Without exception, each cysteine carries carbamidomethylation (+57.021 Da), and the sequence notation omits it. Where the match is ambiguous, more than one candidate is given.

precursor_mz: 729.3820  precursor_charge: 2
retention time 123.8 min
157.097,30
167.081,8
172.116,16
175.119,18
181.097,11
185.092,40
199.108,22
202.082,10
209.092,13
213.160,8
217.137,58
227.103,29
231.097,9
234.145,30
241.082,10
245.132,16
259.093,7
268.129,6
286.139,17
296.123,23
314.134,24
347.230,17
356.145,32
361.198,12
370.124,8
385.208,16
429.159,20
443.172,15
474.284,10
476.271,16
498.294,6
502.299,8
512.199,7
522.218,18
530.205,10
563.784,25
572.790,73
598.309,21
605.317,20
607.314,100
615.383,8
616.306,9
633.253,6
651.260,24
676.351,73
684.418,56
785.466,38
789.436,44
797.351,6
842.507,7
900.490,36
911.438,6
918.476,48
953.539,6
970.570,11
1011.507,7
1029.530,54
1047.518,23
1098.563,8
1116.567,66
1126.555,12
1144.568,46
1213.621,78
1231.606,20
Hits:
1) MLPSEDTPIIWR (90%)
PTMs: none; Molecular formula: C66H104N16O19S; Theoretical neutral mass: 1456.7384 Da; Backbone bonds with an ion: 9 of 11; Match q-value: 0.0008; From protein: Iron-sulfur cluster carrier protein (mrp, O66946); Location: 191-202; Protein's organism: Aquifex aeolicus; Neutral mass: 1456.749 Da; Termini: one end was not made by the enzyme; Order taken from the database: M1-L2, P8-I9
Assigned peaks: 175.119 is y1, 217.137 is a2, 245.132 is b2, 296.123 is int. PSE-H2O, 314.134 is int. PSE, 361.198 is y2, 429.159 is int. PSED, 474.284 is y3, 530.205 is int. PSEDT, 598.309 is y10-H2O^2, 607.314 is y10^2, 684.418 is y5, 785.466 is y6, 900.490 is y7, 1029.530 is y8, 1098.563 is y9-H2O, 1116.567 is y9, 1213.621 is y10

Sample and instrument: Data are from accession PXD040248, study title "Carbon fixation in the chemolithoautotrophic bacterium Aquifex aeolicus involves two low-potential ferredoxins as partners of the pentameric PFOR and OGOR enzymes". The origin of the sample is Aquifex aeolicus. Experimental condition: strain: VF5; material: cells; medium: SME mineral medium with thiosulfate under H2/CO2; time: late exponential phase; extract: total protein extract (5% SDS), S-Trap digestion. Enzyme: trypsin. Which instrument and fragmentation? Q Exactive and HCD.